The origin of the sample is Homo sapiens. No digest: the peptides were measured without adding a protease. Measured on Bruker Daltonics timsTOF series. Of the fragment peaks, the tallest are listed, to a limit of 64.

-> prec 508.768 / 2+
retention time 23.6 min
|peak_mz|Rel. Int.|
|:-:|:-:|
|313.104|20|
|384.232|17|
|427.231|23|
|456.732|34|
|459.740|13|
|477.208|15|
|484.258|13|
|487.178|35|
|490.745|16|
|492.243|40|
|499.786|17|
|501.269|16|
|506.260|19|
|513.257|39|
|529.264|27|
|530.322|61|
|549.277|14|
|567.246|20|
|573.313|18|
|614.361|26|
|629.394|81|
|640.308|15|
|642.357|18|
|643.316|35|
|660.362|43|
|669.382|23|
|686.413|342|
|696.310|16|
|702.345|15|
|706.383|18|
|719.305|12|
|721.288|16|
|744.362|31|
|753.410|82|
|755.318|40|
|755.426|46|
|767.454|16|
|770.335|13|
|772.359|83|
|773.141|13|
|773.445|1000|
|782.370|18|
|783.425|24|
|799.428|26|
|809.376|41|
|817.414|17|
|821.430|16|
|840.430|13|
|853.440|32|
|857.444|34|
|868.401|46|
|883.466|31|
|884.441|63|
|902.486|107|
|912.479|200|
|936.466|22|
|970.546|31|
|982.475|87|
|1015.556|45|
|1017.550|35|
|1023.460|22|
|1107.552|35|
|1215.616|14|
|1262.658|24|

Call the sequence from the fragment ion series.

Since the precursor at m/z 508.768 has charge 2+, its neutral mass is 1015.521 Da.

The y ladder begins at 19.018 (water plus a proton) and is read from the C-terminus:
y(n) 530.322: +511.304 = residues not identified by this step
y(n) 629.394: +99.072 = V
y(n) 686.413: +57.019 = G
y(n) 773.445: +87.032 = S
y(n) 902.486: +129.041 = E
Whole peptide (MH+) minus the last y ion: 114.04 = N

The b series is read from the N-terminus and starts from a proton (1.007):
b(n) 643.316: +642.309 = residues not identified by this step
b(n) 772.359: +129.043 = E
Gap between the last b ion and the whole peptide (MH+, less water): 226.16 = tentatively L/I + L/I

Joining the ladders at b 643.316 and y 530.322: 156.10 = R

Combined: NESGVRE[gap 226.16]. These steps give only the mass of each gap.

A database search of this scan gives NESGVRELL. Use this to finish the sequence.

226.16 Da is LL, whose residues add up to 226.168.
Calculated mass 1015.530 Da; observed 1015.521 Da.

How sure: secure, 99%
Peak identities:
- 530.322: y4
- 629.394: y5
- 686.413: y6
- 773.445: y7
- 902.486: y8
- 643.316: b6
- 772.359: b7
- 669.382: y6-NH3
- 755.426: y7-H2O
- 755.318: b7-NH3
- 868.401: b8-NH3
- 744.362: a7